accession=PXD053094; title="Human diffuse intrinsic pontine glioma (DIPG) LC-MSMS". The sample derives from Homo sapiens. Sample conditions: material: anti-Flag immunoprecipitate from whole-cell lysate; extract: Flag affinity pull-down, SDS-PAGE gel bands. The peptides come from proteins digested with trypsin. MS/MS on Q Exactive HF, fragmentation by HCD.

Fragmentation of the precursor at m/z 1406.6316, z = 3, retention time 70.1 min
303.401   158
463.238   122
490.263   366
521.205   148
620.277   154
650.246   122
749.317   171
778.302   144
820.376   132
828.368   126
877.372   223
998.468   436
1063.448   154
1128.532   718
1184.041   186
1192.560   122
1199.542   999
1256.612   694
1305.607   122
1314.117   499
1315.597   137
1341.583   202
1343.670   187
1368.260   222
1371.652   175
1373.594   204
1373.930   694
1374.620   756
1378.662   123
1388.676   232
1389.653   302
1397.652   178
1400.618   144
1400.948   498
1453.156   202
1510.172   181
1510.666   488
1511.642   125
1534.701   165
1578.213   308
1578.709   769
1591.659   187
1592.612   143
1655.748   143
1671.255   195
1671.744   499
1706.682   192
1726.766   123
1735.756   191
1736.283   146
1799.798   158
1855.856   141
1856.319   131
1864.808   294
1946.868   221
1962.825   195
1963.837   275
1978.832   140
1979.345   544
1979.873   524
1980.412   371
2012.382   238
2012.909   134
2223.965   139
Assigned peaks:
  490.263 y4
  820.376 y7 +SQD
  1199.542 y10 +NQH
  1655.748 y14
  828.368 y14 2+
  998.468 y17 2+ +PSR
  1128.532 y19 2+ +PY
  1192.560 y20 2+ +Q
  1256.612 y21 2+ +K
  1314.117 y22 2+ +D
  1371.652 y23 2+ +D
  1453.156 y24 2+ +Y
  1534.701 y25 2+ +Y
  1578.213 y26 2+ +S
  1671.255 y27 2+ +W
  1799.798 y29 2+ +EQ
  620.277 b5
  749.317 b6 +E
  877.372 b7 +Q
  1063.448 b8 +W
  1591.659 b12
  1706.682 b13 +D
  1962.825 b15 +KQ
  1510.172 b24 2+
  1864.808 b30 2+
  1978.832 b32 2+ +LD
  1184.041 y20-NH3 2+
  1305.607 y22-NH3 2+
  1726.766 y28-NH3 2+
  1856.319 b30-NH3 2+
  1400.618 p-H2O 3+
  1400.948 p-NH3 3+
  521.205 int PMYE
  650.246 int PMYEE
  1510.666 b24 2+ M+1
  1578.709 y26 2+ M+1
  1671.744 y27 2+ M+1
  1963.837 b15 M+1
  1979.345 b32 2+ M+1
Putative IDs: {"VPMYEEQWSYYDDKQPYPSRPPFDNQHSQDLDSR": "near certain, 99%"}
Modifications: none
Molecular formula: C187H261N49O62S
Share of listed intensity explained: 65%
Bond coverage: 17 of 33
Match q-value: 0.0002